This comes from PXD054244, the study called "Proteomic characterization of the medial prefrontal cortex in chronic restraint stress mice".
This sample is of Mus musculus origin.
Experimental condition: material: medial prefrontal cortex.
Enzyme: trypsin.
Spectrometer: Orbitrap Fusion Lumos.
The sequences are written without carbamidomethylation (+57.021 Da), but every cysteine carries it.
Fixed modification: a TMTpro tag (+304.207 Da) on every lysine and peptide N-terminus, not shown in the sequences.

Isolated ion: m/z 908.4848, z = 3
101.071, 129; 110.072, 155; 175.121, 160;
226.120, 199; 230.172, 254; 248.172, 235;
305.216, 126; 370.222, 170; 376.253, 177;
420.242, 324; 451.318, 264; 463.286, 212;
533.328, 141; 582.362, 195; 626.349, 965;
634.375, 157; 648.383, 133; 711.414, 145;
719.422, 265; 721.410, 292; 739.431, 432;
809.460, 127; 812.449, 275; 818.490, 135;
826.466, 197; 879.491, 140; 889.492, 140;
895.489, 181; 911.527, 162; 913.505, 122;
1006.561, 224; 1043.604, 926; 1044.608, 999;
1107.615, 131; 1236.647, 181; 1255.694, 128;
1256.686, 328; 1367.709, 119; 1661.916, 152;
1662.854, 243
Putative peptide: ASYISSAQLDQPDPGAVAAAAIFR (prob. 99%)
Modifications: only the fixed ones; Formula: C115[13C]7H192N30[15N]2O38; Mass error: +2.7 ppm; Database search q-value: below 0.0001; Precursor neutral mass: 2722.433 Da
Peak labels:
101.071: Q immonium
175.121: y1
226.120: int. QP
305.216: cleaved tag
376.253: b1
463.286: b2
626.349: b3
648.383: y6
719.422: y7
739.431: b4
818.490: y8
826.466: b5
895.489: b6-H2O
913.505: b6
1043.604: y11
1044.608: y11 isotope
1255.694: y13